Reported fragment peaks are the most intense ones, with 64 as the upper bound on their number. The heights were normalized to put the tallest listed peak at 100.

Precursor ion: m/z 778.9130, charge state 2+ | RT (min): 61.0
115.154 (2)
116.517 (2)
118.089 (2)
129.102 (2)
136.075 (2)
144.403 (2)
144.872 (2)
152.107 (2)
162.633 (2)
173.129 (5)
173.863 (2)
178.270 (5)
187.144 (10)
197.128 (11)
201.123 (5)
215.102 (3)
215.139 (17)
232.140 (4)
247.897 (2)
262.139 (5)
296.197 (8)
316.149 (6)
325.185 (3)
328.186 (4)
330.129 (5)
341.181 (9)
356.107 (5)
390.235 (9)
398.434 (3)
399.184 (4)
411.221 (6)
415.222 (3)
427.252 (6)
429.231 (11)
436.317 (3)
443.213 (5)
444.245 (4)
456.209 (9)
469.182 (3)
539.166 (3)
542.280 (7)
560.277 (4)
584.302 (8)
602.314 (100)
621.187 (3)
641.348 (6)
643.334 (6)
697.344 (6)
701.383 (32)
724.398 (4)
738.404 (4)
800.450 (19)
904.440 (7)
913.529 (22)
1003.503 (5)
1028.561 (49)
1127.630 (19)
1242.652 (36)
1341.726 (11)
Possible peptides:
- KEGNEGLLTVTVPAE | 0.35
Peak assignments:
115.154 (2) (n/a)
116.517 (2) (n/a)
118.089 (2) (n/a)
129.102 (2) (n/a)
136.075 (2) (n/a)
144.403 (2) (n/a)
144.872 (2) (n/a)
152.107 (2) (n/a)
162.633 (2) (n/a)
173.129 (5) (n/a)
173.863 (2) (n/a)
178.270 (5) (n/a)
187.144 (10) (n/a)
197.128 (11) (n/a)
201.123 (5) (n/a)
215.102 (3) (n/a)
215.139 (17) (n/a)
232.140 (4) (n/a)
247.897 (2) (n/a)
262.139 (5) (n/a)
296.197 (8) (n/a)
316.149 (6) (y3)
325.185 (3) (n/a)
328.186 (4) (n/a)
330.129 (5) (n/a)
341.181 (9) (n/a)
356.107 (5) (n/a)
390.235 (9) (n/a)
398.434 (3) (n/a)
399.184 (4) (n/a)
411.221 (6) (n/a)
415.222 (3) (y4)
427.252 (6) (n/a)
429.231 (11) (n/a)
436.317 (3) (n/a)
443.213 (5) (n/a)
444.245 (4) (n/a)
456.209 (9) (n/a)
469.182 (3) (n/a)
539.166 (3) (n/a)
542.280 (7) (n/a)
560.277 (4) (n/a)
584.302 (8) (n/a)
602.314 (100) (n/a)
621.187 (3) (n/a)
641.348 (6) (n/a)
643.334 (6) (n/a)
697.344 (6) (n/a)
701.383 (32) (n/a)
724.398 (4) (n/a)
738.404 (4) (n/a)
800.450 (19) (n/a)
904.440 (7) (n/a)
913.529 (22) (n/a)
1003.503 (5) (n/a)
1028.561 (49) (n/a)
1127.630 (19) (n/a)
1242.652 (36) (y12)
1341.726 (11) (n/a)

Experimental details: The sample analysed here came from Staphylococcus aureus. The study asks how Staphylococcus aureus maintains population fitness in stationary phase after growth with excess glucose, proposing that acetate-induced protein damage triggers ClpXP-dependent cell death by degrading antioxidant capacity. Proteomes of a clpP mutant and wild type were compared in stationary phase, with three biological replicates per group. Proteolysis: trypsin. Analysis was carried out on Orbitrap Fusion Lumos.